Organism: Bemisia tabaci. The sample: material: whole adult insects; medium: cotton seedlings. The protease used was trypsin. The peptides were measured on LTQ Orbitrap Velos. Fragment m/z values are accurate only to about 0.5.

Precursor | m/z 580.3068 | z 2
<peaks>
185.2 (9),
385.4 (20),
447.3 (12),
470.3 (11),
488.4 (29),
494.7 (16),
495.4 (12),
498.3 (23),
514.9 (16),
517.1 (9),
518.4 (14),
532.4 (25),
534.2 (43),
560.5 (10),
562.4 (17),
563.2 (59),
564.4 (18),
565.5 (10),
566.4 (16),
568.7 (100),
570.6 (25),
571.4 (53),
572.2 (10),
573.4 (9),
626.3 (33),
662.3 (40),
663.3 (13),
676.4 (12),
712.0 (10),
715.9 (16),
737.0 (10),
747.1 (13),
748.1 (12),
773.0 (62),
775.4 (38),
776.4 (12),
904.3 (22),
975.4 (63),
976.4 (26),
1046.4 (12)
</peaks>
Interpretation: IAAELQSWNK (very strong)
Intensity explained: 47%
Bonds covered: 6 of 9
Protein match: Mitochondrial import inner membrane translocase subunit TIM50 (BEMITA_LOCUS1324, A0A9P0A0Z0)
Location: 204-213
Species: Bemisia tabaci
Neutral mass: 1158.599 Da
Annotation: b2+ 185.2 | a5+ 470.3 | y8++ 488.4 | b5+ 498.3 | y9-H2O++ 514.9 | y4-NH3+ 517.1 | y4+ 534.2 | precursor-H2O++ 571.4 | b6+ 626.3 | y5+ 662.3 | y5+ iso1 663.3 | y6+ 775.4 | y6+ iso1 776.4 | y7+ 904.3 | y8+ 975.4 | y8+ iso1 976.4 | y9+ 1046.4